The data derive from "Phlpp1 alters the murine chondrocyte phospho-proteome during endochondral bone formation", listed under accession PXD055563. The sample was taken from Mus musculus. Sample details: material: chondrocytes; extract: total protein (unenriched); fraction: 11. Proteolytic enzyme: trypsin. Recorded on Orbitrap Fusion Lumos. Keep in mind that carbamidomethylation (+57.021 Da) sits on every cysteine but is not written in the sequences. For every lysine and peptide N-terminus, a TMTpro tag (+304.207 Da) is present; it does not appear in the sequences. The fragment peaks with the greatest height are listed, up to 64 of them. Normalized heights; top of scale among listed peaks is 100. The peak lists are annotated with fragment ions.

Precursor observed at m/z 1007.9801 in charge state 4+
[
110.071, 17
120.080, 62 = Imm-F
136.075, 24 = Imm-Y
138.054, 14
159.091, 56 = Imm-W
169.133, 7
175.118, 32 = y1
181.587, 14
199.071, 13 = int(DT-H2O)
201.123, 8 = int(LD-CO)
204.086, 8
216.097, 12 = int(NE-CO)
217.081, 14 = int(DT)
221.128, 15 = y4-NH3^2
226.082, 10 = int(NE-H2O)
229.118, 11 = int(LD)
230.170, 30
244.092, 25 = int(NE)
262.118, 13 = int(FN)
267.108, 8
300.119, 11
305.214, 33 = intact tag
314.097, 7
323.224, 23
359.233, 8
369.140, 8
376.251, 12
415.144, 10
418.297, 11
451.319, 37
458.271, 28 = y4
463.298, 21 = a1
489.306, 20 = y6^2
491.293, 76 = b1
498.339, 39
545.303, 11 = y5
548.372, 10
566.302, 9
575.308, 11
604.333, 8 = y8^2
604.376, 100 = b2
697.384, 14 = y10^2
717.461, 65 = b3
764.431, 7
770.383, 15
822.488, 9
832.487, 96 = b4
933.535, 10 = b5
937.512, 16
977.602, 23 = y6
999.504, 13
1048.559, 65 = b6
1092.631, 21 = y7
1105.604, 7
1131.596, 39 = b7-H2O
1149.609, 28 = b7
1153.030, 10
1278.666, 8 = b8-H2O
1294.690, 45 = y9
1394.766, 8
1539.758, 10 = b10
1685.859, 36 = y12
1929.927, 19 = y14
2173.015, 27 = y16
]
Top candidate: WILDTDTFNEWMNEEDYEVSDDKSPVSR
Match confidence: 99%
Formula: C165[13C]14H264N38[15N]4O61S
Theoretical neutral mass: 4027.8919 Da
Precursor mass error: -0.1 ppm
Intensity explained: 74%
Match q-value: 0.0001
From protein: SWI/SNF complex subunit SMARCC2 (Smarcc2, Q6PDG5)
Residues whose order the peaks leave open: F8-E10, W11-M12, N13-E14, E15-D16, Y17-E18, P25-S27